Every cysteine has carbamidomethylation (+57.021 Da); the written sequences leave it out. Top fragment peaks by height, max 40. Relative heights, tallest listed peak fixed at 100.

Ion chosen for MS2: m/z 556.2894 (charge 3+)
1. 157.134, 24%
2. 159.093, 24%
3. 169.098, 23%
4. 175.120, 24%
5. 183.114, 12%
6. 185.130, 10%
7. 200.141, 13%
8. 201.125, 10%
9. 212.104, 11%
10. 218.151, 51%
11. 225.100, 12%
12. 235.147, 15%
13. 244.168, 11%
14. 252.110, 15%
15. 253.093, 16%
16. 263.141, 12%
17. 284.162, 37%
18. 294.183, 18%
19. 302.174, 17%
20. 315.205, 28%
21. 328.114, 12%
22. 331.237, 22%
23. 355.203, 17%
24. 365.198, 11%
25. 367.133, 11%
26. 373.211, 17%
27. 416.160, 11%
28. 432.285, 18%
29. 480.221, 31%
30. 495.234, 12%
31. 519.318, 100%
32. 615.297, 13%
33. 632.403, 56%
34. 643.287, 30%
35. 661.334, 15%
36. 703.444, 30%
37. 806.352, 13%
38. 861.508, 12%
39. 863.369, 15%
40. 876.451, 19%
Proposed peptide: INHDYYGTAISTLAK, 99%
Formula: C75H115N19O24
Matched intensity: 67%
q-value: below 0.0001
Matched peaks: 218.151 y2 | 331.237 y3 | 432.285 y4 | 519.318 y5 | 632.403 y6 | 703.444 y7 | 861.508 y9 | 365.198 b3 | 480.221 b4 | 643.287 b5 | 806.352 b6 | 863.369 b7 | 201.125 y2-17 | 200.141 a2 | 157.134 int(AI-28) | 185.130 int(AI) | 225.100 int(HD-28) | 252.110 int(NH) | 253.093 int(HD) | 284.162 int(IST-18) | 302.174 int(IST) | 373.211 int(TAIS) | 416.160 int(HDY)

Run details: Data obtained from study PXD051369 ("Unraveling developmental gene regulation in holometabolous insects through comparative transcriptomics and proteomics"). Sample: Bombyx mori. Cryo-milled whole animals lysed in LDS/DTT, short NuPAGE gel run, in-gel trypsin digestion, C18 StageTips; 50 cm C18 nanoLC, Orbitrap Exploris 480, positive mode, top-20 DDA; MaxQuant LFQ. Conditions of this sample: material: whole animal; time: egg, freshly laid (white); stage: egg. The peptides result from digestion with trypsin. Mass spectrometer: Orbitrap Exploris 480. Fragmentation method: HCD.